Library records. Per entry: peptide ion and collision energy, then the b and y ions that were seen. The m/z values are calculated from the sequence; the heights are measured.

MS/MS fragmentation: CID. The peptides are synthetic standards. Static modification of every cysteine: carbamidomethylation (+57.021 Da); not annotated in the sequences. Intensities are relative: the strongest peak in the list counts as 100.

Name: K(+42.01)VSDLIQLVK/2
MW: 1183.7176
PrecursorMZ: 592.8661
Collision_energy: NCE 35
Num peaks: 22
246.181 4 y2
270.181 15 b2
300.708 1 y5^2+
357.213 11 b3
359.265 8 y3
413.737 3 b7^2+
414.763 17 y7^2+
458.279 25 y8^2+
470.279 10 b8^2+
472.240 15 b4
487.324 15 y4
519.813 6 b9^2+
585.324 9 b5
600.408 10 y5
698.408 8 b6
713.492 23 y6
826.467 6 b7
828.519 28 y7
915.551 100 y8
939.551 16 b8
1014.619 6 y9
1038.619 21 b9

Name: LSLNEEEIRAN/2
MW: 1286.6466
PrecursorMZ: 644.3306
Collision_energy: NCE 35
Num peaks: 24
201.123 6 b2
204.098 4 y2
314.207 3 b3
360.199 100 y3
428.250 13 b4
430.709 3 y7^2+
473.283 52 y4
487.731 9 y8^2+
542.785 21 b9^2+
544.273 65 y9^2+
557.293 32 b5
578.304 88 b10^2+
587.789 19 y10^2+
602.326 60 y5
686.336 6 b6
731.368 89 y6
815.378 20 b7
860.411 49 y7
928.462 32 b8
974.454 62 y8
1084.563 28 b9
1087.538 14 y9
1155.600 9 b10
1174.570 7 y10

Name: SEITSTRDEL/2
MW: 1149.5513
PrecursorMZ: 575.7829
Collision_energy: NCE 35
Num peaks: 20
217.082 44 b2
261.145 2 y2
330.166 29 b3
376.171 6 y3
388.201 2 b7^2+
411.204 2 y7^2+
431.214 30 b4
445.714 4 b8^2+
467.746 55 y8^2+
510.236 73 b9^2+
518.246 11 b5
532.273 17 y4
619.293 5 b6
633.320 28 y5
720.352 61 y6
775.394 20 b7
821.400 100 y7
890.421 10 b8
934.484 55 y8
1019.464 22 b9

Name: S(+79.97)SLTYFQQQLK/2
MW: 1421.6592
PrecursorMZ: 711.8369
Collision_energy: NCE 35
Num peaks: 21
260.197 3 y2
322.690 1 y5^2+
368.122 18 b3
388.255 9 y3
396.224 2 y6^2+
469.169 16 b4
477.756 2 y7^2+
516.314 41 y4
528.280 9 y8^2+
584.822 22 y9^2+
628.338 4 y10^2+
632.233 11 b5
644.373 36 y5
779.301 6 b6
791.441 100 y6
907.360 10 b7
954.504 55 y7
1035.418 5 b8
1055.552 55 y8
1163.477 3 b9
1276.561 5 b10

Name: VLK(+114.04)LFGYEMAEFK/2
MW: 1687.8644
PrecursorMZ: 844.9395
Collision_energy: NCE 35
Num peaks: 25
294.181 8 y2
423.224 4 y3
455.298 41 b3
494.261 7 y4
561.252 1 y9^2+
568.382 31 b4
625.301 10 y5
698.352 2 b11^2+
715.450 29 b5
738.863 100 y11^2+
754.344 16 y6
771.887 2 b12^2+
772.472 9 b6
795.405 12 y12^2+
917.407 13 y7
935.535 7 b7
974.429 60 y8
1064.578 5 b8
1121.497 72 y9
1195.618 5 b9
1234.581 62 y10
1266.655 6 b10
1395.698 12 b11
1476.719 4 y11
1542.766 4 b12

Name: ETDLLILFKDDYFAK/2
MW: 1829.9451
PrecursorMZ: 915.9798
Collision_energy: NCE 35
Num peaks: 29
346.124 8 b3
459.209 10 b4
528.282 4 y4
537.316 1 b9^2+
572.293 30 b5
573.795 12 y9^2+
594.829 1 b10^2+
643.309 1 y5
652.343 4 b11^2+
685.377 29 b6
743.421 18 y12^2+
758.336 3 y6
798.461 20 b7
800.935 12 y13^2+
807.409 5 b13^2+
842.927 8 b14^2+
851.459 24 y14^2+
886.430 35 y7
945.529 8 b8
1033.499 80 y8
1073.624 2 b9
1146.583 100 y9
1188.651 1 b10
1259.667 66 y10
1303.678 2 b11
1372.751 14 y11
1485.835 3 y12
1600.862 2 y13
1684.847 3 b14

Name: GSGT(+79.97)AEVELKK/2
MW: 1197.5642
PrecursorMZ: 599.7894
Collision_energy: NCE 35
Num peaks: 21
202.082 3 b3
275.208 32 y2
373.226 5 y6^2+
383.096 30 b4
388.292 59 y3
408.745 3 y7^2+
454.133 16 b5
499.252 49 y8^2+
517.334 100 y4
526.737 11 b10^2+
527.763 76 y9^2+
571.279 27 y10^2+
583.176 49 b6
616.403 86 y5
682.244 19 b7
745.445 92 y6
811.287 19 b8
816.483 89 y7
924.371 16 b9
1052.466 22 b10
1054.518 8 y9

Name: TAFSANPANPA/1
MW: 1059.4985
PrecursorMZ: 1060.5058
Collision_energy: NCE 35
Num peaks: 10
469.241 17 y5
583.283 5 y6
592.273 9 b6
654.321 2 y7
689.325 3 b7
741.353 4 y8
760.362 13 b8
874.405 100 b9
888.421 4 y9
971.458 17 b10

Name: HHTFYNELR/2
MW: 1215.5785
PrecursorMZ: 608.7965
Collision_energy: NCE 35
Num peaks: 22
175.119 5 y1
275.125 37 b2
288.203 18 y2
347.680 1 y5^2+
376.173 3 b3
400.677 2 b6^2+
417.246 3 y3
421.214 2 y6^2+
465.199 2 b7^2+
471.738 6 y7^2+
521.741 6 b8^2+
523.241 3 b4
531.289 72 y4
540.267 88 y8^2+
686.305 4 b5
694.352 6 y5
800.347 2 b6
841.420 24 y6
929.390 14 b7
942.468 100 y7
1042.474 13 b8
1079.527 5 y8

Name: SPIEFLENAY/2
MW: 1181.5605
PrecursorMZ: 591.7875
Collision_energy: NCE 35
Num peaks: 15
182.081 23 y1
185.092 2 b2
253.118 7 y2
298.176 7 b3
367.161 12 y3
427.219 10 b4
496.204 12 y4
574.287 62 b5
609.288 18 y5
687.371 26 b6
756.356 6 y6
816.414 22 b7
885.399 10 y7
930.457 18 b8
1001.494 100 b9